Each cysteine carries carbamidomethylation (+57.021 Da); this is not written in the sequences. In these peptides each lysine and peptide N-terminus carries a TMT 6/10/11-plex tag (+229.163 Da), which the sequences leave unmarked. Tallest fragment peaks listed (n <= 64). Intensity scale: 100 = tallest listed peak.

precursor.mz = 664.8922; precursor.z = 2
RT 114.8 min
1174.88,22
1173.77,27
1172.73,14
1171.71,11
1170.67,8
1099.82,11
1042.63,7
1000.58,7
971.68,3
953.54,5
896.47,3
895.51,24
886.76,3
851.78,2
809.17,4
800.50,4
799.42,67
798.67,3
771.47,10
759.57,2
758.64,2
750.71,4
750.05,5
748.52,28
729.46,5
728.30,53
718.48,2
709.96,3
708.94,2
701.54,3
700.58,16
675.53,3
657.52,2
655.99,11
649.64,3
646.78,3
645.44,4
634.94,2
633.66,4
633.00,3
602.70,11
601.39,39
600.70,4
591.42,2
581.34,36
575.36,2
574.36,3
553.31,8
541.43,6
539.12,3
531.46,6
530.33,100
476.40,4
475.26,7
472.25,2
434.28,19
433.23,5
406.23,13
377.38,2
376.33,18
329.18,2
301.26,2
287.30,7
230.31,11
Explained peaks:
376.33 y1+
433.23 y2+
530.33 y3+
601.39 y4+
748.52 y5+
895.51 y6+
1042.63 y7+
287.30 b1+
434.28 b2+
581.34 b3+
728.30 b4+
799.42 b5+
896.47 b6+
953.54 b7+
406.23 a2+
553.31 a3+
771.47 a5+
655.99 prec-H2O++
377.38 y1+ isotope
531.46 y3+ isotope
729.46 b4+ isotope
800.50 b5+ isotope
Peptide call: GFFFAPGK (secure)
Modified residues: only the fixed ones; Elemental formula: C61[13C]8H99N11[15N]2O13; Error: +0.3 ppm; Explained intensity: 66%; Backbone bonds with an ion: 7 of 7; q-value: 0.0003; Source protein: RNA helicase (PAPYR_739, A0ABQ8UYT1); Taxon: Paratrimastix pyriformis; Measured neutral mass: 1327.770 Da

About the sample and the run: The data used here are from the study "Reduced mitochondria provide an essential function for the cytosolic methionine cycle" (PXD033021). In terms of species, the sample is from Paratrimastix pyriformis. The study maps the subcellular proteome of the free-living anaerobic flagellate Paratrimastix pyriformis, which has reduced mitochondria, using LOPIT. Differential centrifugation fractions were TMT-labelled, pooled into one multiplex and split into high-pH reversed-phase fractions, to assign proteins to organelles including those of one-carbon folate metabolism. Conditions of this sample: material: cells; tmt channels: differential centrifugation subcellular fractions (LOPIT). The protease here was trypsin. Precursors were fragmented using CID; instrument: Orbitrap Fusion. Fragment m/z values are accurate only to about 0.5.